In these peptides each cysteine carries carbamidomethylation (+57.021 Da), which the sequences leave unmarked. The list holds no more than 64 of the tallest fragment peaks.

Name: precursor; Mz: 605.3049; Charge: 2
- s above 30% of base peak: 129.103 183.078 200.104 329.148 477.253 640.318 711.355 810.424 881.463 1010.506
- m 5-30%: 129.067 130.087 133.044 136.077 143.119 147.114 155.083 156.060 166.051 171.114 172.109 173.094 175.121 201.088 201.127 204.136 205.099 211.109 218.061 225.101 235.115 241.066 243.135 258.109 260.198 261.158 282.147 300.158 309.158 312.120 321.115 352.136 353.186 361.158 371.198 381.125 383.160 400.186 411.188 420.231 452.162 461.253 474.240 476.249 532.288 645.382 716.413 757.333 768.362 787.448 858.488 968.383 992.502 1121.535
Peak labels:
147.114,y1 +K
260.198,y2 +I
420.231,y3 +C
477.253,y4 +G
640.318,y5 +Y
711.355,y6 +A
810.424,y7 +V
881.463,y8 +A
1010.506,y9 +E
200.104,b2 +AQ
329.148,b3 +E
400.186,b4 +A
129.103,y1-H2O
130.087,y1-NH3
992.502,y9-H2O
1121.535,y10-NH3
183.078,b2-NH3
312.120,b3-NH3
383.160,b4-NH3
172.109,a2
143.119,internal AV-CO
171.114,internal AV
173.094,internal EA-CO
201.088,internal EA
218.061,internal GC
258.109,internal QE
282.147,internal EAV-H2O
300.158,internal EAV
371.198,internal EAVA
381.125,internal YGC
452.162,internal AYGC
133.044,C(cam) immonium
136.077,Y immonium
Peptide: AQEAVAYGCIK
Confidence in the match: near certain, 99%
Lower-ranked matches: none
Modifications: only the fixed ones; Monoisotopic mass: 1208.5860 Da; Mass error: +7.7 ppm; Share of listed intensity explained: 74%; Cleavages seen: 9 of 10; Protein: Probable arginine--tRNA ligase, cytoplasmic (101737924, A0A8R1WK71); Protein positions: 518-528

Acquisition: Species: Bombyx mori. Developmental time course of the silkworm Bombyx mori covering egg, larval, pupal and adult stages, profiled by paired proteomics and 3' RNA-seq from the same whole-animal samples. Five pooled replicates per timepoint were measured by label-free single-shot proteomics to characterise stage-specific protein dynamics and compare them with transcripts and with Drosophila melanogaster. Peptides were generated by digestion with trypsin. Spectra were recorded on Orbitrap Exploris 480 using HCD fragmentation.